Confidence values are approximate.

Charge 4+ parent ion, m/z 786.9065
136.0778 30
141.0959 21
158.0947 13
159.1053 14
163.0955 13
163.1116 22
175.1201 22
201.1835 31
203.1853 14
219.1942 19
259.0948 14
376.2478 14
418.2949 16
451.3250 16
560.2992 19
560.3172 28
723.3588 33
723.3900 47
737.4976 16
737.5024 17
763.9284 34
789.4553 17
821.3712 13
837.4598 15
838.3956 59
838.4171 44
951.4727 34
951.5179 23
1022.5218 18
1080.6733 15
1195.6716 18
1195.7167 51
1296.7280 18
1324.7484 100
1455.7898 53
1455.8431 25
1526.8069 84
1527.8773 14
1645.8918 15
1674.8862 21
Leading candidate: [iTRAQ8plex]-K[iTRAQ8plex]LTEDEMAFFSQSALN[Deamidated]YSNLAR (fair, 65%) or [iTRAQ8plex]-K[iTRAQ8plex]LTEDEMAFFSQSALNYSN[Deamidated]LAR (speculative, 20%)
Positional isomers that this scan does not fully resolve.
Source protein: Uncharacterized protein (Ahy_Scaffold1g106726, A0A444WRN4)
Identified fragments (top candidate): 136.0778 is imm Y, 158.0947 is y1-NH3, 175.1201 is y1, 560.3172 is y5, 723.3900 is y6, 737.5024 is b1, 763.9284 is b8^2+, 821.3712 is y7-NH3, 837.4598 is b9^2+, 838.3956 is y7, 951.4727 is y8, 1022.5218 is y9, 1080.6733 is b4, 1195.7167 is b5, 1324.7484 is b6, 1455.7898 is b7, 1526.8069 is b8

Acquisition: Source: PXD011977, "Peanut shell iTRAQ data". Species sampled: Arachis hypogaea. Recorded for this sample: run type: fraction series; material: shell; extract: high-pH reversed-phase peptide fraction; itraq channels: mixed treatment conditions. Digestion: trypsin. The instrument was TripleTOF 5600.